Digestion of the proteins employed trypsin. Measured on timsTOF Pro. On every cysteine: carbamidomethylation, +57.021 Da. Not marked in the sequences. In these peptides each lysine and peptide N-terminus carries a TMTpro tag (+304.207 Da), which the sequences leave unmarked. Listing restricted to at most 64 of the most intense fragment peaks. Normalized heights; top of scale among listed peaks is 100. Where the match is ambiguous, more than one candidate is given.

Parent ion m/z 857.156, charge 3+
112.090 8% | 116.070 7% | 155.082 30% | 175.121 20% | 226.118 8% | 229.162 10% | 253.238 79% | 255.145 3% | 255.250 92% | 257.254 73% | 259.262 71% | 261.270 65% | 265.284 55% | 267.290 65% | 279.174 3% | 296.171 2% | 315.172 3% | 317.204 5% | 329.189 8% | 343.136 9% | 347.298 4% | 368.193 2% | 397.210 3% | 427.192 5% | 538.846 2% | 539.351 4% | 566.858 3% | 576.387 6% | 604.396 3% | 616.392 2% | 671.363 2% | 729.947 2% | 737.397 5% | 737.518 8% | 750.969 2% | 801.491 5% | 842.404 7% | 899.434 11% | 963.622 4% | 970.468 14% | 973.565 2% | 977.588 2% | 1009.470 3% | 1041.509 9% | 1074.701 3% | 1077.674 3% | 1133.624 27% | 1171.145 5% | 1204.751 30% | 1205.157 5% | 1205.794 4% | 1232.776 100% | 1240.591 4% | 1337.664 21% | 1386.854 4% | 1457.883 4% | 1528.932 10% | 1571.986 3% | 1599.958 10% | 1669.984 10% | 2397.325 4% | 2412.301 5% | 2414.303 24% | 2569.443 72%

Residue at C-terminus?
R = arginine.

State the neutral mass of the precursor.
First m/z − 1.00728, then × 3: 2568.446 Da.

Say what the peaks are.
175.121,y1
329.189,y3
842.404,y10
899.434,y11
970.468,y12
1041.509,y13
1240.591,y16
1337.664,y17
737.518,b1
963.622,b3
538.846,b4^2
1232.776,b6
1386.854,b8
1457.883,b9
1528.932,b10
1599.958,b11
255.145,y2-17
427.192,y4-17
226.118,PGA internal
368.193,PGAAA internal
397.210,PELG internal

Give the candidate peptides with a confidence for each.
KPELGVPGAAAAGGGGGGLDGPR (prob. 0.90)

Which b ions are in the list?
b1, b3, b4, b6, b8, b9, b10 and b11.

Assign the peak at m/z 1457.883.
The ion observed at m/z 1457.883 is b9. It represents the first 9 residues (KPELGVPGA), charge 1+.

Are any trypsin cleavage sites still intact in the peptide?
It has none.